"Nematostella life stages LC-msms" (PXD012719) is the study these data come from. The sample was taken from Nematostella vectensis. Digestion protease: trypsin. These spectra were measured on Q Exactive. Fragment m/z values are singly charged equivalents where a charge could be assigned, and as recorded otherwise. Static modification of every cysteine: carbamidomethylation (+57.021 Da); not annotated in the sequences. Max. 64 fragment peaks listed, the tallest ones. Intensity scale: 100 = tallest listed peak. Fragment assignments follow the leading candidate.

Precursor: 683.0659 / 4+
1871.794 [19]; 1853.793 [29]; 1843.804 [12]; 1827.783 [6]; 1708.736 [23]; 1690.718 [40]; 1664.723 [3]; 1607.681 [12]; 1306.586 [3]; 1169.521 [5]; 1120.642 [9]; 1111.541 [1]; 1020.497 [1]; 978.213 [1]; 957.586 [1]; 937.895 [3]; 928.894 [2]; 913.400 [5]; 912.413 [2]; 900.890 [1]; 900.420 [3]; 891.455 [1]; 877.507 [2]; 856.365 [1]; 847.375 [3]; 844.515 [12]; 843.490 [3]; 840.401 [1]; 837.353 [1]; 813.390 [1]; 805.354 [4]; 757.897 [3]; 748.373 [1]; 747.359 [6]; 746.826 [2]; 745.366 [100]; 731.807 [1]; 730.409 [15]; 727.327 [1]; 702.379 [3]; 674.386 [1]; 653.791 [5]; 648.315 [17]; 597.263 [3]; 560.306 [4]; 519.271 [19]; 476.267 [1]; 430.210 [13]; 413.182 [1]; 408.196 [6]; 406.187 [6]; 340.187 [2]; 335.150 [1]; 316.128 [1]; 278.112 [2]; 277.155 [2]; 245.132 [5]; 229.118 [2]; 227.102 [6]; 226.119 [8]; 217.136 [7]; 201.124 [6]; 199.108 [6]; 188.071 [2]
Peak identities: 335.150 y2, 406.187 y3, 519.271 y4, 648.315 y5, 745.366 y6, 229.118 b2, 597.263 b6, 912.413 b9, 1169.521 b11, 1306.586 b12, 653.791 b12++, 746.826 b13++, 1607.681 b14, 1708.736 b15, 1871.794 b16, 900.420 y14-H2O++, 1690.718 b15-H2O, 1853.793 b16-H2O, 201.124 a2, 1843.804 a16, 199.108 PE-CO internal, 227.102 PE internal, 277.155 YI internal, 340.187 IPE internal
Candidates: {"DISSGHSIDWAHWDTYIPELACR": "confident, 99%"}
Modified residues: only the fixed ones
Chemical formula: C121H173N33O38S
Theoretical neutral mass: 2728.2340 Da
Precursor error: +0.2 ppm
Explained intensity: 69%
Bonds covered: 14 of 22
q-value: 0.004
Protein's organism: Nematostella vectensis
Precursor neutral mass: 2728.234 Da